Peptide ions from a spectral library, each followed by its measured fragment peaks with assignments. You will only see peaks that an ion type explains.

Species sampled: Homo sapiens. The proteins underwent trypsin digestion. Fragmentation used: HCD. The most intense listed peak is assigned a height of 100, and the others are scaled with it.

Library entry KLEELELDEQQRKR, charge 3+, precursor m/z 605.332
101.071|12 [imm Q],101.108|10 [a1],102.055|18 [imm E],175.119|55 [y1],224.176|6 [b2-18]
225.160|7 [b2-17],242.186|10 [b2],303.217|8 [y2],358.222|6 [y5^2],372.177|5 [internal LEE]
373.134|5 [internal DEQ],422.740|46 [y6^2],536.798|15 [y8^2],599.329|7 [precursor-18^3],599.655|40 [precursor-17^3]
599.990|52 [precursor-17^3 13C],601.318|15 [y9^2],657.859|23 [y10^2],713.375|8 [y11-18^2],713.872|9 [y11-17^2]
722.380|32 [y11^2],786.902|100 [y12^2],843.444|78 [y13^2],970.501|3 [b8]
Estimated confidence: very high, 99%